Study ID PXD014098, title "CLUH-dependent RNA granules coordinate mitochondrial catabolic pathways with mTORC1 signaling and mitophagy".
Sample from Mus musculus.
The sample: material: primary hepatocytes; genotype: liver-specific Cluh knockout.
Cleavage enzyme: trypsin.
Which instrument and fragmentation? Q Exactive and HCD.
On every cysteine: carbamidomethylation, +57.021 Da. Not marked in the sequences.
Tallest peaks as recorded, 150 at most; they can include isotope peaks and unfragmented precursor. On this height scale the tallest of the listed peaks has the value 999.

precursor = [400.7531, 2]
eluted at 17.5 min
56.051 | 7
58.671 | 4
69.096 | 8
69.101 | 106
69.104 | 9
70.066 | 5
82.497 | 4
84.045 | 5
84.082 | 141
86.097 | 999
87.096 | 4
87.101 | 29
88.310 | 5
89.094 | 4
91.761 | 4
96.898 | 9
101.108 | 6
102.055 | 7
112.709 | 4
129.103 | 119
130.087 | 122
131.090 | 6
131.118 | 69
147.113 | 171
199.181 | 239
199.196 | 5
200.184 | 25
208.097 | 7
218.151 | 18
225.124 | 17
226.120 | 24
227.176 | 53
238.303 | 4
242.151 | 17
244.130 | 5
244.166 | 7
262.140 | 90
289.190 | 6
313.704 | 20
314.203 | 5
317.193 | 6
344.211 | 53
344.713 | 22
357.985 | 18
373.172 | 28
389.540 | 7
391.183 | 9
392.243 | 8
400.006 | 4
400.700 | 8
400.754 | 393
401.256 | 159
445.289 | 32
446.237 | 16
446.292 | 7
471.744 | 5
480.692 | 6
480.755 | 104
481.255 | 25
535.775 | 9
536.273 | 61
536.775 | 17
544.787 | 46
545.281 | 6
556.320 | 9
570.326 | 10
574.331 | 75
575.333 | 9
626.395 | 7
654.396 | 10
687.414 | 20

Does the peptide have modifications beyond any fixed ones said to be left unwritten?
No.

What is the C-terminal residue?
Residue: lysine (K).

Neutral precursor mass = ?
With 1.00728 as the proton mass, (m/z − 1.00728) × 2 = 799.492 Da.

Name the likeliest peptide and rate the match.
LLERAAK
Probability correct: 99%

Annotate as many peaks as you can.
86.10 immonium L/I, 400.75 parent^2, 199.18 a2, 147.11 y1, 401.26 parent^2 iso1, 84.08 immonium K-17, 130.09 y1-17, 129.10 y1-18, 574.33 y5, 227.18 b2, 344.21 y6^2, 445.29 y4, 87.10 immonium L/I iso1, 200.18 a2 iso1, 344.71 y6^2 iso1, 687.41 y6, 218.15 y2, 654.40 b6, 575.33 y5 iso1, 556.32 y5-18, 392.24 parent-17^2, 446.29 y4 iso1, 102.06 immonium E, 131.09 y1-17 iso1, 289.19 y3, 101.11 immonium K, 84.05 immonium E-18

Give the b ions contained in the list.
b2 and b6.

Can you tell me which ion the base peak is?
The ion observed at m/z 86.097 is immonium L/I. It represents the immonium ion of leucine or isoleucine.

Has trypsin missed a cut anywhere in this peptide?
Missed after R4; count 1.